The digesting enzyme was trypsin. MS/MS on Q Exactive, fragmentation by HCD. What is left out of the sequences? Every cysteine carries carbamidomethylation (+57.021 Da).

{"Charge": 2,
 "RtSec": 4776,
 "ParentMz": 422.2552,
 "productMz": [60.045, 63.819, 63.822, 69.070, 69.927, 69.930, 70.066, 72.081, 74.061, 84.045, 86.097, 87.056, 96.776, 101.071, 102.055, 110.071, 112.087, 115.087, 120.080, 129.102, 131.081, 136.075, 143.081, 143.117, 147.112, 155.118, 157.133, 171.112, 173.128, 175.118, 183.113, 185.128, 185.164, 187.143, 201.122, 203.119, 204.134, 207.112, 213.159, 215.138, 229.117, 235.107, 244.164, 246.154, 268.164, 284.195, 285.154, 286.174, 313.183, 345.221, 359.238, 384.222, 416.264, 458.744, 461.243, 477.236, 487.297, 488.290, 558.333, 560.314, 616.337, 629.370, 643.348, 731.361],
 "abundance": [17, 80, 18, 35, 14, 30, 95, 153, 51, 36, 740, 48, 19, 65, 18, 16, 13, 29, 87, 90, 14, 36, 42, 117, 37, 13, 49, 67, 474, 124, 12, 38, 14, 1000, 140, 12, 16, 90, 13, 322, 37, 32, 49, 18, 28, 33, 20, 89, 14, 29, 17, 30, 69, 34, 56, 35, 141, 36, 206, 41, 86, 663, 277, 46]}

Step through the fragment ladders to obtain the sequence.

The precursor at m/z 422.2552 with charge 2+ has a neutral mass of 842.496 Da.

The y series goes from the C-terminus, and its starting value is water plus a proton (19.018):
y1 175.118: +156.100 = R
y2 246.154: +71.036 = A
y3 345.221: +99.067 = V
y4 416.264: +71.043 = A
y5 487.297: +71.033 = A
y6 558.333: +71.036 = A
y7 629.370: +71.037 = A
MH+ - last y ion: 214.13 = a gap (could be L/I + T, in either order)

The b series goes from the N-terminus, and its starting value is a proton (1.007):
b2 215.138: +214.131 = a gap (could be L/I + T, in either order)
b3 286.174: +71.036 = A

Together the steps give [214.131 Da]AAAAVAR, with each open stretch written as its mass.

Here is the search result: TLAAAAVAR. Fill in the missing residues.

214.131: TL, 214.132 by calculation
Whole peptide: calculated 842.497 Da, measured 842.496.

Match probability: 99%
Peak labels:
immonium V: 72.081
a1: 74.061
immonium L/I: 86.097
immonium R-NH3: 112.087
internal AA-CO: 115.087
internal AA: 143.081
internal AV-CO: 143.117
internal LA-CO: 157.133
internal AV: 171.112
y1: 175.118
internal LA: 185.128
a2: 187.143
b2: 215.138
y2: 246.154
b3-H2O: 268.164
internal AAAA: 285.154
b3: 286.174
internal AAAV: 313.183
y3: 345.221
y4: 416.264
y5: 487.297
y6: 558.333
y7: 629.370